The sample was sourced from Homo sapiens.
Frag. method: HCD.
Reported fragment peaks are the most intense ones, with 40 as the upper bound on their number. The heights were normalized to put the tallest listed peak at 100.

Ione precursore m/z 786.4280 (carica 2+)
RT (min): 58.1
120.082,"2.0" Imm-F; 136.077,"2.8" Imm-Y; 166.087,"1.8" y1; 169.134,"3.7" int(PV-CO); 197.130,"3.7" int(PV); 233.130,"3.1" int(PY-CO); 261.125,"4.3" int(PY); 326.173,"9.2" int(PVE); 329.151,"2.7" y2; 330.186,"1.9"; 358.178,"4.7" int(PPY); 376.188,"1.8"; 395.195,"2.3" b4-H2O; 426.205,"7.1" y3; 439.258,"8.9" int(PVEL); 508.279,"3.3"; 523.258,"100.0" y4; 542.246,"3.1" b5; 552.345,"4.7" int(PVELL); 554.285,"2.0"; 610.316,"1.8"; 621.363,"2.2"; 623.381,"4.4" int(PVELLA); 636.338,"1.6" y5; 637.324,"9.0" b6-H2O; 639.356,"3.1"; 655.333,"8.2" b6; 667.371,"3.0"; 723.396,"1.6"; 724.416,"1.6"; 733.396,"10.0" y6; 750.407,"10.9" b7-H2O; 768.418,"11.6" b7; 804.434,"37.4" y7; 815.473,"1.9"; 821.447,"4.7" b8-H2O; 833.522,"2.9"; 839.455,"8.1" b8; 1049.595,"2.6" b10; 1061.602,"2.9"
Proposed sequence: DTPVELLAPLPPYF
Certainty: secure
Other possibilities: none in contention
PTMs: none
Elemental formula: C77H114N14O21
Theoretical neutral mass: 1570.8283 Da
Precursor error: +8.4 ppm
Matched intensity: 90%
Bond coverage: 9 of 13
From protein: Mitochondrial mRNA pseudouridine synthase RPUSD3 (RPUSD3, Q6P087)
Location: 326-339
Order not fixed by the main ion series: D1-E5